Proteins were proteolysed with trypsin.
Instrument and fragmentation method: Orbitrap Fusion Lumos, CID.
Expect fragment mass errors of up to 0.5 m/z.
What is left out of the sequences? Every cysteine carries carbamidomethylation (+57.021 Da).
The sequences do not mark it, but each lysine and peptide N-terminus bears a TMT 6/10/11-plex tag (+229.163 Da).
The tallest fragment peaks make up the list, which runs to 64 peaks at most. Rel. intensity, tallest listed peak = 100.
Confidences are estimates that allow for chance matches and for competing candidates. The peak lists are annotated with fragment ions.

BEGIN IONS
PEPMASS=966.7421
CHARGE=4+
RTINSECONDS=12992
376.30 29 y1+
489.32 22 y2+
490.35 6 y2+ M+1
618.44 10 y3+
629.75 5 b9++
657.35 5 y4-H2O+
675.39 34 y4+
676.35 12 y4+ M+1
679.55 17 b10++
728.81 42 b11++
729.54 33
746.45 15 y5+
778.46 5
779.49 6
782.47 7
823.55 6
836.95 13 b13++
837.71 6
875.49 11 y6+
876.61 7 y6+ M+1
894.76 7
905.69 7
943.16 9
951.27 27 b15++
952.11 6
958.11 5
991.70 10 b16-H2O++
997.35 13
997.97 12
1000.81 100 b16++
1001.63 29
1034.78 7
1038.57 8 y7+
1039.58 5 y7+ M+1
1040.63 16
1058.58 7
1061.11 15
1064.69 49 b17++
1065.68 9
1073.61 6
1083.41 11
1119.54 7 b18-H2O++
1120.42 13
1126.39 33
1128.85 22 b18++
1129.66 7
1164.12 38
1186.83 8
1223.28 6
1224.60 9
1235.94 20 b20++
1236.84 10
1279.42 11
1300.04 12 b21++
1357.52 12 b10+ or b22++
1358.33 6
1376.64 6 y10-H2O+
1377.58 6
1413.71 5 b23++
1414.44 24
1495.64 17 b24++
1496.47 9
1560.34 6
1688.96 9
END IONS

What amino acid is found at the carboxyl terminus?
The residue is lysine (K).

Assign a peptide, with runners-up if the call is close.
LQGTRENDDVVSEDLVQQDVQDLYEAGELK
Confidence: confident

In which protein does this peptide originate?
Annexin A6 (Anxa6, P48037), residues 162 to 191; the same sequence is also encoded elsewhere (other genes: 1).